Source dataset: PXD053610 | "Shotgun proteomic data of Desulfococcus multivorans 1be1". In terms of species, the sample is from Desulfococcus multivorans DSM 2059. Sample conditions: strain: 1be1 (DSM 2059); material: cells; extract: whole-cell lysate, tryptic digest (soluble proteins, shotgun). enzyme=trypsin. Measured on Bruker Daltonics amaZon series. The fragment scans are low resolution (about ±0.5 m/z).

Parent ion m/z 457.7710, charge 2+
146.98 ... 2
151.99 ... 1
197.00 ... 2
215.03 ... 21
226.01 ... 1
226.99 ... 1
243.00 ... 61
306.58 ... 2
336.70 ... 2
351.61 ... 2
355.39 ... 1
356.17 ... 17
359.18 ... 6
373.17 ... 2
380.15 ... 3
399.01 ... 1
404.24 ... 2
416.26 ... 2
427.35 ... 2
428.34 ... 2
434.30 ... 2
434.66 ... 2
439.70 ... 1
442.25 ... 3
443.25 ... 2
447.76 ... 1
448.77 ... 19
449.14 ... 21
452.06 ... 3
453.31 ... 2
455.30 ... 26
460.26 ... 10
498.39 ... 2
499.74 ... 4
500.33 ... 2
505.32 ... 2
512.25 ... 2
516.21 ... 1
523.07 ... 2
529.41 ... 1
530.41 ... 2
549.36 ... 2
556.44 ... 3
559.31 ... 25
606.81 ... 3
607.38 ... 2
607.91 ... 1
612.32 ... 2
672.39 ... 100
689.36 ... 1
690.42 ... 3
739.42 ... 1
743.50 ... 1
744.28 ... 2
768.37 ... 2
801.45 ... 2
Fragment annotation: y1 +K = 146.98 | y3 +PD = 359.18 | y4 +T = 460.26 | y5 +V = 559.31 | y6 +I = 672.39 | y7 +E = 801.45 | b2 +LE = 243.00 | b3 +I = 356.17 | b4 +V = 455.30 | b5 +T = 556.44 | y4-H2O = 442.25 | a2 = 215.03 | a4 = 427.35 | prec-H2O 2+ = 448.77
Best candidate: LEIVTPDK
Match probability: 99%
Alternatives: n/a
PTMs: none
Chemical formula: C41H71N9O14
Calculated monoisotopic mass: 913.5120 Da
Intensity explained: 75%
Protein: ATP synthase epsilon chain (atpC, S7TPA8)
Organism: Desulfococcus multivorans